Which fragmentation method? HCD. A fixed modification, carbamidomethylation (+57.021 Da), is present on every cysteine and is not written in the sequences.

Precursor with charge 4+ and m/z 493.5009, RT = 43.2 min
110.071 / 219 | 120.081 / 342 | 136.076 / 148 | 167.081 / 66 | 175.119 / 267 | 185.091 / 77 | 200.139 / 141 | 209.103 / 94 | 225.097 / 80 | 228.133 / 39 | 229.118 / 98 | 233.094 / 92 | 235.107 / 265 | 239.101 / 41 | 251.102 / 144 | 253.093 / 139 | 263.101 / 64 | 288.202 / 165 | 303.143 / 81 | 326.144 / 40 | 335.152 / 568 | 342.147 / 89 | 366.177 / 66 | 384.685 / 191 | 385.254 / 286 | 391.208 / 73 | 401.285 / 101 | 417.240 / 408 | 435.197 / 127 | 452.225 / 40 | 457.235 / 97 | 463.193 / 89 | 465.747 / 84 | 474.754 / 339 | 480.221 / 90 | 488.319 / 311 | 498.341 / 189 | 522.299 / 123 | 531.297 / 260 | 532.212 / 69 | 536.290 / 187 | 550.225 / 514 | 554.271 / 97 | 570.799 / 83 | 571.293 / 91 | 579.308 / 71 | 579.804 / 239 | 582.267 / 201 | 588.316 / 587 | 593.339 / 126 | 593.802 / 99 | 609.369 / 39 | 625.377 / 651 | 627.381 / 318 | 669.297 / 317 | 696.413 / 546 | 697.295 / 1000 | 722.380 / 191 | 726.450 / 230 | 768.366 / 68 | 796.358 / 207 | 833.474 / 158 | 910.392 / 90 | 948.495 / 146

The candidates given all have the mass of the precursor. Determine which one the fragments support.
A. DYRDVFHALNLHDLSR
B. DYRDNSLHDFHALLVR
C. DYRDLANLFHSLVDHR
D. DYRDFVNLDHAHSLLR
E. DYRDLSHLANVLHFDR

The peptide is DYRDFVNLDHAHSLLR (D). b and y ions with a match: 5 for A, 3 for B, 3 for C, 16 for D and 3 for E.

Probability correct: 99%
Annotation: 175.119 y1 +R; 288.202 y2 +L; 401.285 y3 +L; 488.319 y4 +S; 625.377 y5 +H; 696.413 y6 +A; 833.474 y7 +H; 417.240 y7++; 948.495 y8 +D; 474.754 y8++; 531.297 y9++ +L; 588.316 y10++ +N; 435.197 b3 +DYR; 550.225 b4 +D; 697.295 b5 +F; 796.358 b6 +V; 465.747 y8-H2O++; 579.308 y10-H2O++; 579.804 y10-NH3++; 532.212 b4-H2O; 251.102 a2; 669.297 a5; 768.366 a6; 200.139 internal NL-CO; 209.103 internal HA; 225.097 internal HS; 228.133 internal NL; 229.118 internal LD; 235.107 internal DF-CO; 253.093 internal DH; 263.101 internal DF; 366.177 internal LDH; 480.221 internal NLDH; 582.267 internal YRDF; 110.071 imm H; 120.081 imm F; 136.076 imm Y